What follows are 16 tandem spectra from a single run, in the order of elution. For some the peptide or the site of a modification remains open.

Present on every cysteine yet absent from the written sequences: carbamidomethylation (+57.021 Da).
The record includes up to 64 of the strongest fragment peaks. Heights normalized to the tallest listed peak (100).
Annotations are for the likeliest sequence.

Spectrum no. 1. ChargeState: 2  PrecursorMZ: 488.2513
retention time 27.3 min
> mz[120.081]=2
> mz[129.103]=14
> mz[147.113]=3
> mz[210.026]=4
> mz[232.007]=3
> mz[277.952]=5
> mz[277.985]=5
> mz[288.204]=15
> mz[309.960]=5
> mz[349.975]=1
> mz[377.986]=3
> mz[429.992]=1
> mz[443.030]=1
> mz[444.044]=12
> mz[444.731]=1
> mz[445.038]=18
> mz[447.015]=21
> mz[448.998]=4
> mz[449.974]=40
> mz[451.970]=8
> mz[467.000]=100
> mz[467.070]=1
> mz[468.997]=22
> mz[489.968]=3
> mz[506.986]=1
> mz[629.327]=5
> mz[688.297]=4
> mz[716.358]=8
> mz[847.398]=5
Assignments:
288.204  y2
629.327  y5
716.358  y6
847.398  y7
688.297  b6
Proposed sequence: KMSPEDIR (prob. 85%); something unlisted (prob. 15%)
PTMs: none; Order not fixed by the main ion series: P4-D6, I7-R8

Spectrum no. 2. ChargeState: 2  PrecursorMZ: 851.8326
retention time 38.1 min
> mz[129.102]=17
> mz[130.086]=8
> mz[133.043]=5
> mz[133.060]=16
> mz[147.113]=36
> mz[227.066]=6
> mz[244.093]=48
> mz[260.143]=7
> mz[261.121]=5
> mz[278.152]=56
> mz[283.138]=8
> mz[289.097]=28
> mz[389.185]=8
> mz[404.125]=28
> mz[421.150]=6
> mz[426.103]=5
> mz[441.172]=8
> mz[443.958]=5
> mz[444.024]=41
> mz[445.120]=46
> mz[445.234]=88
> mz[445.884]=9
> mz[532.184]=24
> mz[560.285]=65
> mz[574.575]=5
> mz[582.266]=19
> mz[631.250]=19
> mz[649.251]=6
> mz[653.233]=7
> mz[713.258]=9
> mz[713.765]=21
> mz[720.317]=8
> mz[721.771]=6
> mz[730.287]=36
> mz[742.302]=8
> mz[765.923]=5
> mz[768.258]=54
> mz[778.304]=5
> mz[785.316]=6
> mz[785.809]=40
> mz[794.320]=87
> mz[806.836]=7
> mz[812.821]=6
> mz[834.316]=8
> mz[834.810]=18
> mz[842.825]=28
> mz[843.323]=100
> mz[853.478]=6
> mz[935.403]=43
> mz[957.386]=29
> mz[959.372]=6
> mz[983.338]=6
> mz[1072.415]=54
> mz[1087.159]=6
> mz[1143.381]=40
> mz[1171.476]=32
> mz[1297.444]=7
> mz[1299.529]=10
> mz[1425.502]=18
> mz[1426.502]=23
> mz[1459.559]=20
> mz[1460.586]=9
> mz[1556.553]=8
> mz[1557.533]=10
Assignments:
147.113  y1
278.152  y2
560.285  y5
720.317  y6
935.403  y8
1072.415  y9
1171.476  y10
1299.529  y11
1459.559  y12
730.287  y12^2
794.320  y13^2
244.093  b2
404.125  b3
532.184  b4
631.250  b5
768.258  b6
983.338  b8
1143.381  b9
1297.444  b11
1425.502  b12
1556.553  b13
129.102  y1-H2O
130.086  y1-NH3
260.143  y2-H2O
389.185  y3-NH3
721.771  y12-NH3^2
785.316  y13-H2O^2
785.809  y13-NH3^2
227.066  b2-NH3
842.825  precursor-H2O^2
843.323  precursor-NH3^2
283.138  internal-PGQ
289.097  internal-QC
133.043  immonium C(cam)
1426.502  b12 13C
Proposed sequence: DQCQVDSQCPGQMK with a sodium ion in place of a proton (+21.982 Da) (unlocalised) (prob. 90%)

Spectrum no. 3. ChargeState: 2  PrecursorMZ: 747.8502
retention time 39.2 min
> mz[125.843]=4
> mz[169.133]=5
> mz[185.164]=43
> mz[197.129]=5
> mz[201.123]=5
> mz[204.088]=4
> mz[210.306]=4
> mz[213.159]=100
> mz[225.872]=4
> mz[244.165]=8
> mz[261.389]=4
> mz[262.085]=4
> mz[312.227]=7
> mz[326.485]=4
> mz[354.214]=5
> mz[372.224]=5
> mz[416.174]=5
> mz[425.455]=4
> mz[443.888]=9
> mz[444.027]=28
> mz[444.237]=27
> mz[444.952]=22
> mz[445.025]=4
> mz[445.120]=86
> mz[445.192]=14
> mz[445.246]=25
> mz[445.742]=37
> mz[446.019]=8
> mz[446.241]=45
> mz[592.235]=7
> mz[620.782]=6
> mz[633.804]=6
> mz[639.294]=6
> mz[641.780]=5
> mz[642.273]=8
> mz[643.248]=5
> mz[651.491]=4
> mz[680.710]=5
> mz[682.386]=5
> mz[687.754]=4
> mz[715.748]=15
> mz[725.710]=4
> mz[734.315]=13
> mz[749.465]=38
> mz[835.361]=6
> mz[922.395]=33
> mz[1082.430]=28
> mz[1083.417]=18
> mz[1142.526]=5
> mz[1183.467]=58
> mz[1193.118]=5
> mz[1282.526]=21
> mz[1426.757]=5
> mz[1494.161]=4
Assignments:
244.165  y2
372.224  y3
734.315  y6
835.361  y7
922.395  y8
1082.430  y9
1183.467  y10
592.235  y10^2
1282.526  y11
641.780  y11^2
213.159  b2
312.227  b3
354.214  y3-H2O
185.164  a2
Proposed sequence: VLVTCSTSCDQPK (prob. 99%)
PTMs: only the fixed ones; Order not fixed by the main ion series: V1-L2, S8-D10, P12-K13

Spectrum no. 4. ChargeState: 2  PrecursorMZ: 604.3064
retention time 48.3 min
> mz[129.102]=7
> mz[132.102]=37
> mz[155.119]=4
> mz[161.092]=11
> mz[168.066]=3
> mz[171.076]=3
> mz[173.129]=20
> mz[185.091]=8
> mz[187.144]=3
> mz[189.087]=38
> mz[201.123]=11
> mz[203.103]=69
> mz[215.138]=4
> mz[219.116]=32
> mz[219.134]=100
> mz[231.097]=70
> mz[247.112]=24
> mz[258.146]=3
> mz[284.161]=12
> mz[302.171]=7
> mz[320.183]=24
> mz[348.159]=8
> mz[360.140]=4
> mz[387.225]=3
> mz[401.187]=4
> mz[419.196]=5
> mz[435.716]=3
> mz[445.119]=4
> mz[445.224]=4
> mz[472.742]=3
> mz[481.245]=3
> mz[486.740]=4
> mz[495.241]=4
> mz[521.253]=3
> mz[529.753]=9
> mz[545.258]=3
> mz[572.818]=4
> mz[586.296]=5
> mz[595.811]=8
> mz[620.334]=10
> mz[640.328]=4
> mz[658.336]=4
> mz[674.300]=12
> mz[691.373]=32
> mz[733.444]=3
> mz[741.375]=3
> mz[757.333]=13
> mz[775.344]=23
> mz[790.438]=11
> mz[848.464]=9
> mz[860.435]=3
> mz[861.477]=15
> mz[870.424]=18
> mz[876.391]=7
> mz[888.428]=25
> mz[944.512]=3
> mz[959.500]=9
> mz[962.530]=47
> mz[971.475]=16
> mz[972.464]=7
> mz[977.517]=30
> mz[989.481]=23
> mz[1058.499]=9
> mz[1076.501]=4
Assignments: none made
Proposed sequence: no confident match

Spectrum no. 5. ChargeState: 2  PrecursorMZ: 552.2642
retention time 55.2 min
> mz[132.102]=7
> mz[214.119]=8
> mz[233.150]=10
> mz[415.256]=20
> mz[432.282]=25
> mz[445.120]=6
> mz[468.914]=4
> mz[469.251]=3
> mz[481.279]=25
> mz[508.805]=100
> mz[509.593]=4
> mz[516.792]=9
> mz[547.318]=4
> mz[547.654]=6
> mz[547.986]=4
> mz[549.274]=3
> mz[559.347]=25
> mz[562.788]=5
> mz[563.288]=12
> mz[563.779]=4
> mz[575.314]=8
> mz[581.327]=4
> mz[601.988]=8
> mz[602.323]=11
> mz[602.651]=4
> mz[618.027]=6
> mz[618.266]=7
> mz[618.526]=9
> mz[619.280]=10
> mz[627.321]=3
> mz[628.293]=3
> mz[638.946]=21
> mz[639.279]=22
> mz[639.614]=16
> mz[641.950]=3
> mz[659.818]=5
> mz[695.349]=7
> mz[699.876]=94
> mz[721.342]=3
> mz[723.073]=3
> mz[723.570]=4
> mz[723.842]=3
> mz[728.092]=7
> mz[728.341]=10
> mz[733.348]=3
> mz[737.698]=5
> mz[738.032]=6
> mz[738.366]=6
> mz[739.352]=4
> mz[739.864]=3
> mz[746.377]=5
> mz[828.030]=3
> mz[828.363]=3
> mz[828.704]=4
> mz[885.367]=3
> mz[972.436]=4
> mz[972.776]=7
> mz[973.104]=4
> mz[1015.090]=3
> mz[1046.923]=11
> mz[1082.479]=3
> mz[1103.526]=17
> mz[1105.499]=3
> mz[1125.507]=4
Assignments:
132.102  y1
233.150  y2
214.119  b2
628.293  b6
972.436  b10
1103.526  precursor
Proposed sequence: VNVEDAGGETL (prob. 60%); something unlisted (prob. 40%)

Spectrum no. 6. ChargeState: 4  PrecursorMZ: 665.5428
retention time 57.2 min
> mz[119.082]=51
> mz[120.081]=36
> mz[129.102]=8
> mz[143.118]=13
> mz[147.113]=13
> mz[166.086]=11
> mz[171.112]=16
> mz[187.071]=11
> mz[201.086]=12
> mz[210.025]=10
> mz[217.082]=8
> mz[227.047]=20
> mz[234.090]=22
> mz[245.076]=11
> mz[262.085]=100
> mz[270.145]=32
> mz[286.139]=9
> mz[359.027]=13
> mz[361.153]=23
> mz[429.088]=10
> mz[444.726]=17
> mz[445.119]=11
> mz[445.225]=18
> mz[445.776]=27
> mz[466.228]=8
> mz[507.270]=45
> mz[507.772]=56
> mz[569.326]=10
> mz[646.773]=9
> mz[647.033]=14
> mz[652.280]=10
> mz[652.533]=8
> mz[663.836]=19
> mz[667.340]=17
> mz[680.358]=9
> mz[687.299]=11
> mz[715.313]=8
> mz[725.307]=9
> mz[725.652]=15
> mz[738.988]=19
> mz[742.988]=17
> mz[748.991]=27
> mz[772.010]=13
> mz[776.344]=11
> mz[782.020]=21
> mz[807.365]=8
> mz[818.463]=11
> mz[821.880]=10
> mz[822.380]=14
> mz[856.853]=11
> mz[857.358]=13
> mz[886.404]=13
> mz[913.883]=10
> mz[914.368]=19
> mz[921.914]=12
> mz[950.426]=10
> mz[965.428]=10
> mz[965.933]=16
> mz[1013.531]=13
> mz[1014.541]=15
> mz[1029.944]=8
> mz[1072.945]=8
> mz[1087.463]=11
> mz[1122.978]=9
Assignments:
147.113  y1
466.228  y4
680.358  y6
262.085  b2
361.153  b3
129.102  y1-H2O
234.090  a2
120.081  immonium F
Proposed sequence: TCVADESAENCDK(hex)SLHTLFGDK (prob. 30%); something unlisted (prob. 70%)

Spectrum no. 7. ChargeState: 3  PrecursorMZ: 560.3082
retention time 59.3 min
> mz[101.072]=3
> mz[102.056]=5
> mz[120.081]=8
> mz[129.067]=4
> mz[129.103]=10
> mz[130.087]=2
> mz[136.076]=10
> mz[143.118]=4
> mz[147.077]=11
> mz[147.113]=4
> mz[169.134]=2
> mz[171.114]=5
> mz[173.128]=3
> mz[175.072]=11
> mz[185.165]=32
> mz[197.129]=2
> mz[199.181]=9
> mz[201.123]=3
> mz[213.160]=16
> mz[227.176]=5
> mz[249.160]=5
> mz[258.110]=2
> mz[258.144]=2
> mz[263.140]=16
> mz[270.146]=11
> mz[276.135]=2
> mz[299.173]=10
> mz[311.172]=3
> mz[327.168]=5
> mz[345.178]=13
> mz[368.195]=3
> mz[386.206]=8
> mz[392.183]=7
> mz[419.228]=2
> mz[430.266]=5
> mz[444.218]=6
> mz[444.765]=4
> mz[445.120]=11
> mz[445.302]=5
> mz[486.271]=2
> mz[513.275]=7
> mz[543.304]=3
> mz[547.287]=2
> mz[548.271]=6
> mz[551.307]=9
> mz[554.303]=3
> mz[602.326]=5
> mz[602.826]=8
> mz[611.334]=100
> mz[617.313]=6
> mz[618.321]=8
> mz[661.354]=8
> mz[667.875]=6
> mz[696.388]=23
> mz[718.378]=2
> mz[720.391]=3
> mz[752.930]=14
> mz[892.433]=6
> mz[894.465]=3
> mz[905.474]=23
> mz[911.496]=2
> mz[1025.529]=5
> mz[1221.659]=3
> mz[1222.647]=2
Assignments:
147.113  y1
419.228  y4
548.271  y5
661.354  y6
911.496  y8
1025.529  y9
513.275  y9^2
1221.659  y11
611.334  y11^2
667.875  y12^2
696.388  y13^2
752.930  y14^2
175.072  b2
345.178  b4
129.103  y1-H2O
130.087  y1-NH3
258.144  y2-NH3
894.465  y8-NH3
602.326  y11-H2O^2
602.826  y11-NH3^2
270.146  b3-H2O
327.168  b4-H2O
147.077  a2
554.303  precursor-H2O^3
143.118  internal-LG-CO
169.134  internal-PV-CO
171.114  internal-LG
173.128  internal-SL-CO
197.129  internal-PV
199.181  internal-LI-CO
201.123  internal-SL
227.176  internal-LI
311.172  internal-PVN
101.072  immonium Q
102.056  immonium E
Proposed sequence: SSLGIPVNHLIEGSQK (prob. 99%)
PTMs: none; Order not fixed by the main ion series: P6-V7, H9-L10, G13-Q15

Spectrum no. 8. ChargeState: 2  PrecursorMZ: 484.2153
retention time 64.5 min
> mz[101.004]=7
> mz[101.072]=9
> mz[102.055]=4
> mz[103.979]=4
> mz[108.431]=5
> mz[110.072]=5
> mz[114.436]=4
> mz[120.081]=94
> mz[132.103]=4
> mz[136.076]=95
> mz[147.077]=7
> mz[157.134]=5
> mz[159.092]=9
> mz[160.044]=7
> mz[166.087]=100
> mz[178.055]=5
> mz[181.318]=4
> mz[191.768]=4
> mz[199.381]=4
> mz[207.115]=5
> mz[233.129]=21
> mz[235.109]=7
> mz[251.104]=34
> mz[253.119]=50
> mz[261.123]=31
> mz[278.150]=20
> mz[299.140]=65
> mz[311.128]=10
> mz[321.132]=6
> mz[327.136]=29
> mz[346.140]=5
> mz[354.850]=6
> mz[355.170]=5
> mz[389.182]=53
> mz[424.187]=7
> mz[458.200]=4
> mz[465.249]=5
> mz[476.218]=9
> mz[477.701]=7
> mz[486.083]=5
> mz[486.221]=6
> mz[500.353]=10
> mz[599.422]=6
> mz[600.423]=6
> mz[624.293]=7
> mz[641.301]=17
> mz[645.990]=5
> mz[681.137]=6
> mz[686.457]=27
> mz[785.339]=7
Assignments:
166.087  y1
253.119  y2
641.301  y5
327.136  b2
424.187  b3
235.109  y2-H2O
299.140  a2
233.129  internal-YP-CO
261.123  internal-YP
389.182  internal-PYQ
476.218  internal-PYQS
101.072  immonium Q
120.081  immonium F
136.076  immonium Y
Proposed sequence: YYPYQSF (prob. 85%); something unlisted (prob. 15%)
PTMs: none; Order not fixed by the main ion series: Y4-Q5

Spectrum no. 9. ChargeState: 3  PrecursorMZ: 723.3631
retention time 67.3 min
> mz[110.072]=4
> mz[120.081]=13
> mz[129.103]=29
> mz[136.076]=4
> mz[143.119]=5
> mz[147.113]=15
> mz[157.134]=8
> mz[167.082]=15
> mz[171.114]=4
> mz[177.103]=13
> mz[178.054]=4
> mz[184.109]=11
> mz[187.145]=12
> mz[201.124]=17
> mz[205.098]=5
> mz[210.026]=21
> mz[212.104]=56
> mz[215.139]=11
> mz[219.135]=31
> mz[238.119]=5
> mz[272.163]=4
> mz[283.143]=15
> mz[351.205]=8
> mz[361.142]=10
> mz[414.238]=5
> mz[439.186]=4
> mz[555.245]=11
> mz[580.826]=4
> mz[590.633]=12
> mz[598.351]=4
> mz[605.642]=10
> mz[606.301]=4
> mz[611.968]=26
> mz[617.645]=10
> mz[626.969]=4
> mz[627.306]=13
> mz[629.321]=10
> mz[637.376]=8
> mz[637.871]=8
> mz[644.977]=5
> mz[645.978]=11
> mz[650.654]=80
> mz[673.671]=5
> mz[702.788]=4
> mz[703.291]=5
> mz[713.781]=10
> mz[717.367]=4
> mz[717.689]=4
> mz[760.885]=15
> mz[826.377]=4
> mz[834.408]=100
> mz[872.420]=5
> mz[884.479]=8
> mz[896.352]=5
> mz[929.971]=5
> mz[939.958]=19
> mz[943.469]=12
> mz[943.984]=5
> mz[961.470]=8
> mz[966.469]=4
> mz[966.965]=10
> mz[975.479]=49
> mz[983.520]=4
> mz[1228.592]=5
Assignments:
219.135  y2
414.238  b4
598.351  b6
884.479  b9
760.885  b15^2
834.408  b16^2
939.958  b18^2
975.479  b19^2
201.124  y2-H2O
272.163  y3-H2O
966.469  b19-H2O^2
966.965  b19-NH3^2
717.367  precursor-H2O^3
717.689  precursor-NH3^3
283.143  internal-PNA
110.072  immonium H
Proposed sequence: KVADALTNAVAHVDDM(ox)PNALS (prob. 90%)
PTMs: oxidation on M16; Order not fixed by the main ion series: K1-D4, A5-L6, T7-A9, V10-D15, P17-N18, L20-S21

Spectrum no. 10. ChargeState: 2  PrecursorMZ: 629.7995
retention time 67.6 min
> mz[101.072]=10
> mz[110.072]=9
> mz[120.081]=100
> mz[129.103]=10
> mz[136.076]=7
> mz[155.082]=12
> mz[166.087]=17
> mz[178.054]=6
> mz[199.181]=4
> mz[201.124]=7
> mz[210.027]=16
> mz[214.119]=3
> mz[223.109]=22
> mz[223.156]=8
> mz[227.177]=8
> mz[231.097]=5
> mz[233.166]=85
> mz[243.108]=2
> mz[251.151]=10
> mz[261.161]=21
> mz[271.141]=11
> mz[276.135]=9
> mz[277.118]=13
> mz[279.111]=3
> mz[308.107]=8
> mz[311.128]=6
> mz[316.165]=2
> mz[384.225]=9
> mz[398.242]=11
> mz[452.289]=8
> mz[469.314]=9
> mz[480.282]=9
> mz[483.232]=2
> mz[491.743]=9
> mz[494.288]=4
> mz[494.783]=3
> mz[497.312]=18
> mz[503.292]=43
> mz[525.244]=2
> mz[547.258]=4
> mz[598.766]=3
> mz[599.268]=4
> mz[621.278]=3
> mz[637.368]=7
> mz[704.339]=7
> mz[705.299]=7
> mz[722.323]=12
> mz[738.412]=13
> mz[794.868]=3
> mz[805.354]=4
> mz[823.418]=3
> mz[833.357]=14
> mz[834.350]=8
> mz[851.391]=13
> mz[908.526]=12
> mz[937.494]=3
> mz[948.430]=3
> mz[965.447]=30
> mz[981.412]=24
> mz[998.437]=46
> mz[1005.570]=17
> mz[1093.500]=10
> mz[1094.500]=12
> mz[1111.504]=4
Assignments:
166.087  y1
998.437  y8
1111.504  y9
261.161  b2
704.339  b6
851.391  b7
965.447  b8
483.232  b8^2
1093.500  b9
547.258  b9^2
276.135  y2-H2O
277.118  y2-NH3
981.412  y8-NH3
1094.500  y9-NH3
948.430  b8-NH3
233.166  a2
621.278  precursor-NH3^2
243.108  internal-NQ
101.072  immonium Q
120.081  immonium F
Proposed sequence: FLGDRDFNQF (prob. 99%)
PTMs: none; Order not fixed by the main ion series: G3-D6

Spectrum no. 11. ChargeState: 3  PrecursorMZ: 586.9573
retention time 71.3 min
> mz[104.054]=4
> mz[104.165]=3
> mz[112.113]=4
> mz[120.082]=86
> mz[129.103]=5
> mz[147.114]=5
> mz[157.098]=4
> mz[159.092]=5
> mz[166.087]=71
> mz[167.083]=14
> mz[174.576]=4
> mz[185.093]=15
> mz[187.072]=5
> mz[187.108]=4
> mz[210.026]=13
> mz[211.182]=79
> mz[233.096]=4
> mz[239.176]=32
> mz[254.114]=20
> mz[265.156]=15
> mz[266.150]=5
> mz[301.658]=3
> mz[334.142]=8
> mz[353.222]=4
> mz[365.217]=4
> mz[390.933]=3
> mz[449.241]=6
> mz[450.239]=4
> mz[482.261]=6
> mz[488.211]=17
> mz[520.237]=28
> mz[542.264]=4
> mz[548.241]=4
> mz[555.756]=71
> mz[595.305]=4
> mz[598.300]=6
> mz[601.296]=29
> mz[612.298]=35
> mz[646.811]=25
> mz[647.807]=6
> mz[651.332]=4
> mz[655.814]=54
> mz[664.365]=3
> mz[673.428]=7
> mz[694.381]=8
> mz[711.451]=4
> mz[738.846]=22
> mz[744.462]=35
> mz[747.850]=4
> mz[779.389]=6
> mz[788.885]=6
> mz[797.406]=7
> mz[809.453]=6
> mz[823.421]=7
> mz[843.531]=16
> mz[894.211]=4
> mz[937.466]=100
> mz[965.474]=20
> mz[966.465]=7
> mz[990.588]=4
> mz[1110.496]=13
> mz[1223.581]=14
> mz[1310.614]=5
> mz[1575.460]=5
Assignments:
166.087  y1
265.156  y2
449.241  y4
520.237  b8^2
1110.496  b9
555.756  b9^2
1223.581  b10
612.298  b10^2
1310.614  b11
655.814  b11^2
747.850  b13^2
646.811  b11-H2O^2
738.846  b13-H2O^2
788.885  b14-NH3^2
157.098  internal-SP-CO
167.083  internal-SP-H2O
185.093  internal-SP
187.108  internal-SV
104.054  immonium M
120.082  immonium F
Proposed sequence: HRLEDMEQALSPSVF (prob. 95%); HRLDEMEQALSPSVF (prob. 5%)
The order of two neighbouring residues is in doubt.
PTMs: none; Order not fixed by the main ion series: H1-Q8, P12-S13

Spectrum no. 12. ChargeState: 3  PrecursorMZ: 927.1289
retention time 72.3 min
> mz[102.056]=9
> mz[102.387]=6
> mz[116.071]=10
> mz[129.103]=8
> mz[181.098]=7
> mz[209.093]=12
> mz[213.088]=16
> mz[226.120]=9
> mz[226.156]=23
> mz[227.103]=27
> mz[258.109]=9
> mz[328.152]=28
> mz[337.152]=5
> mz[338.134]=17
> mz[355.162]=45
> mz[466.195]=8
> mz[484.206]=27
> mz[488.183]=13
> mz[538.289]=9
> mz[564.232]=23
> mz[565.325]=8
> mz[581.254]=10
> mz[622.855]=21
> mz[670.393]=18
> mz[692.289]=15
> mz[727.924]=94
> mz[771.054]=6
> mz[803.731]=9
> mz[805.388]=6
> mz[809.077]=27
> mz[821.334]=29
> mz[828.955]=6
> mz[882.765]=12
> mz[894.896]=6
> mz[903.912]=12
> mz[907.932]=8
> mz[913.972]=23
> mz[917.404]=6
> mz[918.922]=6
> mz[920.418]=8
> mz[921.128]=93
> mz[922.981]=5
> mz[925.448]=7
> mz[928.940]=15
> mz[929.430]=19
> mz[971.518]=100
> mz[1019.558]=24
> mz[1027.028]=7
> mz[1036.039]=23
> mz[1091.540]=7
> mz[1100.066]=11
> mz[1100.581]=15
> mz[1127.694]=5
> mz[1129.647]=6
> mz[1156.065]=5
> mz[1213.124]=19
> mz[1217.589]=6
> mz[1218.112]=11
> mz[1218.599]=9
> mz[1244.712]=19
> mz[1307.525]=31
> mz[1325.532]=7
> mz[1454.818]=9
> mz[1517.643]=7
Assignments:
116.071  y1
328.152  y3
538.289  y5
1019.558  y9
1244.712  y11
622.855  y11^2
727.924  y13^2
828.955  y15^2
922.981  y17^2
971.518  y18^2
1036.039  y19^2
1100.066  y20^2
1213.124  y22^2
809.077  y22^3
226.120  b2
355.162  b3
581.254  b5
1325.532  b12
929.430  b17^2
213.088  y2-H2O
1129.647  y10-H2O
565.325  y10-H2O^2
670.393  y12-H2O^2
913.972  y17-H2O^2
1027.028  y19-H2O^2
1091.540  y20-NH3^2
1156.065  y21-NH3^2
209.093  b2-NH3
337.152  b3-H2O
338.134  b3-NH3
564.232  b5-NH3
692.289  b6-NH3
821.334  b7-NH3
917.404  b8-H2O
1307.525  b12-H2O
1517.643  b14-H2O
1218.112  b22-NH3^2
921.128  precursor-H2O^3
226.156  internal-PK
227.103  internal-PE
258.109  internal-EQ
484.206  internal-EPEQ
488.183  internal-PGMSD
102.056  immonium E
Proposed sequence: QPEPEQEPGMSDPLPKPLRDPLPDP (prob. 99%)
PTMs: none; Order not fixed by the main ion series: Q1-P2, P4-E5, G9-M10, S11-D12, P13-L14, P15-K16, L18-D20, P21-L22, P23-D24

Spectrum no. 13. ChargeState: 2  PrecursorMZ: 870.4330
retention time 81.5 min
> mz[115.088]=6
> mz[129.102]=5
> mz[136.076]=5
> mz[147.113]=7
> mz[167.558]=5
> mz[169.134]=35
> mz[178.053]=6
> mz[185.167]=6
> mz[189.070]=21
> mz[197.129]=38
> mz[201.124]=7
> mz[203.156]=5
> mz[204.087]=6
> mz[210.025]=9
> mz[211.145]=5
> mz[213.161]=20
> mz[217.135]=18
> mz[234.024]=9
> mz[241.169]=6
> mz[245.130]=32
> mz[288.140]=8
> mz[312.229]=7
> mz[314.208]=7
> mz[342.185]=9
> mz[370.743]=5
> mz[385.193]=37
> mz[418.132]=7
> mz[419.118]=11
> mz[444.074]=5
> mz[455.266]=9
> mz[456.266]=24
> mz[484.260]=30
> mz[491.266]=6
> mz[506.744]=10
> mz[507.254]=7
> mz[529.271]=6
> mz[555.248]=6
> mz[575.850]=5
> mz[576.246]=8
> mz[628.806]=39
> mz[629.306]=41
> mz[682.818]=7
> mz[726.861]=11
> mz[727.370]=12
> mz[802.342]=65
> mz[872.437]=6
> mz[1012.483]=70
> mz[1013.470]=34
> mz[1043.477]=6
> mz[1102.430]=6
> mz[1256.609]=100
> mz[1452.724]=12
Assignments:
147.113  y1
576.246  y5
802.342  y7
1012.483  y9
506.744  y9^2
1256.609  y11
628.806  y11^2
1452.724  y13
726.861  y13^2
189.070  b2
288.140  b3
385.193  b4
484.260  b5
129.102  y1-H2O
456.266  a5
169.134  internal-VP-CO
197.129  internal-VP
211.145  internal-PI
217.135  internal-PF-CO
245.130  internal-PF
342.185  internal-PFP
455.266  internal-PFPI
629.306  y11^2 13C
Proposed sequence: MGVPVPFPIPEPDGCK (prob. 99%)
PTMs: only the fixed ones; Order not fixed by the main ion series: M1-G2, P6-F7, P8-I9, P10-E11, P12-C15

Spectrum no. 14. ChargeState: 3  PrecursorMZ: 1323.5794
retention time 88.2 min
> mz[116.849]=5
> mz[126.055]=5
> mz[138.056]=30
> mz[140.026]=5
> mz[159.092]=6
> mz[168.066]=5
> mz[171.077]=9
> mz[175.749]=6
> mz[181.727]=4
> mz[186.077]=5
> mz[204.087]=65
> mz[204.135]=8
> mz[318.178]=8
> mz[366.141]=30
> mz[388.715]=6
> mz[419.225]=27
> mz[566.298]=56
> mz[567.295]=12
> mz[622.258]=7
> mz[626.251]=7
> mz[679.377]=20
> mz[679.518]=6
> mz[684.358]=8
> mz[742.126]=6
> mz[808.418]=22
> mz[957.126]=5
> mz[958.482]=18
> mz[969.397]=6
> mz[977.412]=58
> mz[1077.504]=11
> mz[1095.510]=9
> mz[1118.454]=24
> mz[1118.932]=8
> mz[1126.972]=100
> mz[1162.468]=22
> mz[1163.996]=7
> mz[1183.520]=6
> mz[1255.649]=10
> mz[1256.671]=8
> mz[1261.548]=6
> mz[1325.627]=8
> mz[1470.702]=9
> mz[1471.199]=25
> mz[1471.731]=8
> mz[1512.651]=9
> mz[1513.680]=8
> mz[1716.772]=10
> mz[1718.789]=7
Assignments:
204.135  y2
318.178  y3
419.225  y4
566.298  y5
679.377  y6
808.418  y7
1512.651  y14
977.412  y18^2
1126.972  y21^2
1162.468  y22^2
1716.772  b15
1118.454  y21-NH3^2
1077.504  b10-H2O
171.077  internal-P(ox)G
159.092  immonium W
Proposed sequence: FTYPTGESLVYSNWAP(ox)GEPNDDGGSEDCVEIFTNGK (prob. 40%); something unlisted (prob. 60%)

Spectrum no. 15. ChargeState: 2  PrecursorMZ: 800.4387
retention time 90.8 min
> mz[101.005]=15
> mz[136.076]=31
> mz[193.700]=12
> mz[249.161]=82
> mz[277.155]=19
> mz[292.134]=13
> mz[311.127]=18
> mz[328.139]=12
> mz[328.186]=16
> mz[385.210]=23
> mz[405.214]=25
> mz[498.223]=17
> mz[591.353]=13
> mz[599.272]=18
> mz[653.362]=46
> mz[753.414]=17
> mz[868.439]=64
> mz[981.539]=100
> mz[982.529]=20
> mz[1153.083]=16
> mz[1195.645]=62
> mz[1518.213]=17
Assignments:
753.414  y7
868.439  y8
1195.645  y11
277.155  b2
405.214  b3
653.362  y12-H2O^2
249.161  a2
328.186  internal-DIV
136.076  immonium Y
Proposed sequence: YIQTLLDIVSSYGK (prob. 90%)
PTMs: none; Order not fixed by the main ion series: Y1-I2, T4-L6, I8-K14

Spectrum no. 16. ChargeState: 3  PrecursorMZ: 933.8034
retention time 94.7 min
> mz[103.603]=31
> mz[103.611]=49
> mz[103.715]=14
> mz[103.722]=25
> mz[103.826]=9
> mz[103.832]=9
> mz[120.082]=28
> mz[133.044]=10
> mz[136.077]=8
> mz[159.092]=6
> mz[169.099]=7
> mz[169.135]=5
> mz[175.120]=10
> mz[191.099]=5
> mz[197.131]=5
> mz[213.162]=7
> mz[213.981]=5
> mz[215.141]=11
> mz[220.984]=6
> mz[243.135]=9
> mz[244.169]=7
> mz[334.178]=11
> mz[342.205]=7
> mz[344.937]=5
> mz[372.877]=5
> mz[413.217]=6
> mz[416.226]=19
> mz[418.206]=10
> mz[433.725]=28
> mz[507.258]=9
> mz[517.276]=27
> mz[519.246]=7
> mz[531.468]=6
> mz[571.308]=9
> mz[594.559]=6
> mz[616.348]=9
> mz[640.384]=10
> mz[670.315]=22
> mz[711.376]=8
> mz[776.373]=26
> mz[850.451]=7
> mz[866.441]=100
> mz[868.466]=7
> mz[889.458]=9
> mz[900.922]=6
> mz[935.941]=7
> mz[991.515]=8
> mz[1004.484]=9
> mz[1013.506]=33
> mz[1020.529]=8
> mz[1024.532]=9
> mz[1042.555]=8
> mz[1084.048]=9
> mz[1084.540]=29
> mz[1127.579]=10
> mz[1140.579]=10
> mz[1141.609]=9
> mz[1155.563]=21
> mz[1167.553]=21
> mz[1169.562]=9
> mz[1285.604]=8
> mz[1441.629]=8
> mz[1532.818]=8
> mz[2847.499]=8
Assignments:
670.315  y6
866.441  y8
433.725  y8^2
1013.506  y9
507.258  y9^2
213.162  b2
342.205  b3
1042.555  b10
1141.609  b11
1285.604  y24-NH3^2
1024.532  b10-H2O
120.082  immonium F
133.044  immonium C(cam)
Proposed sequence: VLEVDTQGTVVCSLDGLFPVSEAQVH (prob. 90%)
PTMs: only the fixed ones; Order not fixed by the main ion series: V1-L2, V4-V10, C12-L17, P19-V20, S21-H26

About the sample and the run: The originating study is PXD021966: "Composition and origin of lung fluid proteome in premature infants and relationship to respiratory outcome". The sample comes from Homo sapiens. Global proteomics of tracheal aspirate and plasma from intubated extremely premature infants with lung injury, to find the composition and origin of lung fluid proteins and candidate biomarkers of later respiratory outcome. This deposit contains tracheal aspirate and plasma runs from different infants. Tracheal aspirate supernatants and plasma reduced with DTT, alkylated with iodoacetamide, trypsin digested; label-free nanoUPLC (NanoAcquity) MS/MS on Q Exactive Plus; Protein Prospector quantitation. Conditions of this sample: material: tracheal aspirate; clinical group: intubated premature infant with lung injury. Cleaved with trypsin. For these spectra the fragmentation method was HCD.